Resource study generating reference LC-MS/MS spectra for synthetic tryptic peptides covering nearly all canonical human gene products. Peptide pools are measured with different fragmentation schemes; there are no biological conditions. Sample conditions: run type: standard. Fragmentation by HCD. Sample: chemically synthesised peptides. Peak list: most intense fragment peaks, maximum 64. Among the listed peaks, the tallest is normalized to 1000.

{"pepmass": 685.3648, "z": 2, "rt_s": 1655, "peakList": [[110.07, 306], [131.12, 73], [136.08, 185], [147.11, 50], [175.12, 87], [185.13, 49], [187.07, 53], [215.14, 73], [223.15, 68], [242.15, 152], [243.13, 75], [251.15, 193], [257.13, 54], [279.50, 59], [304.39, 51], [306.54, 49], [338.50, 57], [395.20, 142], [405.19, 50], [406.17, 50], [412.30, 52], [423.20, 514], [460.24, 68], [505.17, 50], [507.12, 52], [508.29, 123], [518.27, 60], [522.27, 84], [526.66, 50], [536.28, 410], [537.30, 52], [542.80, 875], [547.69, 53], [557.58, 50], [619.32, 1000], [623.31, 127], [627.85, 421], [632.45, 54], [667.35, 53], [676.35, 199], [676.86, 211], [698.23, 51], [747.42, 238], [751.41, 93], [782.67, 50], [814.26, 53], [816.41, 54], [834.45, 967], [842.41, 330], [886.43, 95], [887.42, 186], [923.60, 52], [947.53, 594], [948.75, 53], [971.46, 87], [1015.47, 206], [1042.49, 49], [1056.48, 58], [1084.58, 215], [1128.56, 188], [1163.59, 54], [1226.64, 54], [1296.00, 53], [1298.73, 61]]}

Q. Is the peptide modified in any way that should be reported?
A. No, nothing to report.

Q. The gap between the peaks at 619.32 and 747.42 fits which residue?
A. The gap amounts to 128.10; the matching residue is lysine (K) at residue mass 128.09.

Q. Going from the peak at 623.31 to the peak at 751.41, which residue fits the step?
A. gap=128.10; residue=lysine (K); residue mass=128.09

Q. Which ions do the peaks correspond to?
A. y5 (619.32); y7 (834.45); y9++ (542.80); y8 (947.53); b4 (423.20); y11++ (627.85); b5 (536.28); H immonium (110.07); y6 (747.42); y9 (1084.58); parent-NH3++ (676.86); parent-H2O++ (676.35); internal IH (251.15); Y immonium (136.08); a4 (395.20); b6 (623.31); a5 (508.29); b7 (751.41); y1 (175.12); y4 (522.27); internal IH-CO (223.15); b5-H2O (518.27); b4-H2O (405.19)

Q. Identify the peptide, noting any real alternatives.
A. DGIHLSKPPYSR
Match probability: 99%